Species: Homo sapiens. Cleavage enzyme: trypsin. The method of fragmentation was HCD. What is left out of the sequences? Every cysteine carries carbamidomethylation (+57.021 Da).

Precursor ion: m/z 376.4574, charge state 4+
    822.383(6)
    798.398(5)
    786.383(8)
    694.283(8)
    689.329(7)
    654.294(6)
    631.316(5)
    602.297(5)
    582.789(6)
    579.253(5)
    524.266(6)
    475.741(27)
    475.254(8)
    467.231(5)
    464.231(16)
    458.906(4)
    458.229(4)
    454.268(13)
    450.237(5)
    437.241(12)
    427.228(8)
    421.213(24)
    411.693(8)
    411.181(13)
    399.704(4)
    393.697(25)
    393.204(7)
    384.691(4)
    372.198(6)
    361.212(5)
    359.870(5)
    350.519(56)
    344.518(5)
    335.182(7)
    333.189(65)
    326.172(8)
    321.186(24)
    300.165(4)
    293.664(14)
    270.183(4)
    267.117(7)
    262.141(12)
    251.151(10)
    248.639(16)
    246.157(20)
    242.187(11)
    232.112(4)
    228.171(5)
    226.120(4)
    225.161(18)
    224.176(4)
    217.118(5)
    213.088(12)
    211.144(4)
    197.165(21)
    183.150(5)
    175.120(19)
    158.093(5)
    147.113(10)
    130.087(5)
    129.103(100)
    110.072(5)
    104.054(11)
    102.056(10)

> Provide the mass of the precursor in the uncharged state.
1501.800 Da, found by subtracting 1.00728 from the m/z and multiplying the difference by 4.

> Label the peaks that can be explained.
104.054: imm(M), 158.093: y1-NH3, 175.120: y1, 183.150: int(LP-CO), 211.144: int(LP), 213.088: int(PD), 224.176: b2-H2O, 225.161: b2-NH3, 228.171: int(VK), 242.187: b2, 246.157: y2, 326.172: int(LPD), 333.189: y3, 350.519: y9+++, 372.198: parent-NH3++++, 411.693: y7++, 421.213: y11+++, 437.241: b4-NH3, 454.268: b4, 458.906: y12+++, 464.231: y4, 467.231: y8-NH3++, 475.741: y8++, 579.253: y5, 582.789: y10++, 631.316: y11++, 694.283: y6, 822.383: y7

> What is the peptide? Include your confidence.
KLPDVKKDDMSAR (prob. 0.99)

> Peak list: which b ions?
b2 and b4.

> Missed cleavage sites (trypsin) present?
3: after K1, K6 and K7.

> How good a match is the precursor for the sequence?
The expected m/z is 376.4553, making the error +5.5 ppm.

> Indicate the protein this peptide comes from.
LIM and calponin homology domains-containing protein 1 (LIMCH1, Q9UPQ0), residues 241 to 253.